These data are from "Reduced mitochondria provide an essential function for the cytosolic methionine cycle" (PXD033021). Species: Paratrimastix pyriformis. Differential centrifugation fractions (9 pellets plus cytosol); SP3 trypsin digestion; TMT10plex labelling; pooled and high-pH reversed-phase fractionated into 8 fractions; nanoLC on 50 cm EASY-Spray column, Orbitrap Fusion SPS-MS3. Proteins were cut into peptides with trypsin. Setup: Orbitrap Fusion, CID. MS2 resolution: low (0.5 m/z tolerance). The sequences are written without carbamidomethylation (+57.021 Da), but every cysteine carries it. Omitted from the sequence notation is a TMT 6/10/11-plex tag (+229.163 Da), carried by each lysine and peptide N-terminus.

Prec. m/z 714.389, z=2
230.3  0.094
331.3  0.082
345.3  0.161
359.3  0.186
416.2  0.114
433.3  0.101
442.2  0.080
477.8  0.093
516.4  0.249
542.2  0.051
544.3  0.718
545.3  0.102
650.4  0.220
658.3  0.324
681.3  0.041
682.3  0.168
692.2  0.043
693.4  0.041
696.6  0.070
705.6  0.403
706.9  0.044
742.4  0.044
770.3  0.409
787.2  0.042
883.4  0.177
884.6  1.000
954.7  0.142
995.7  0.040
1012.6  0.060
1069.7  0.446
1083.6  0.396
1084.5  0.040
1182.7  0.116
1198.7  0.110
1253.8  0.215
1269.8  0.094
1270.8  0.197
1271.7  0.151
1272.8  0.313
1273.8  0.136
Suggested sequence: EGQPEIAEVAR
Match probability: 0.99
Elemental formula: C58[13C]4H103N16[15N]O21; Intensity explained: 71%; Bond coverage: 10 of 10; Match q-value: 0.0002
Marked peaks: 345.3: y3, 658.3: y6, 787.2: y7, 884.6: y8, 1012.6: y9, 1069.7: y10, 359.3: b1, 416.2: b2, 544.3: b3, 770.3: b5, 883.4: b6, 954.7: b7, 1083.6: b8, 1182.7: b9, 1253.8: b10, 995.7: y9-NH3, 331.3: a1, 516.4: a3, 742.4: a5, 705.6: parent-H2O 2+, 1084.5: b8 13C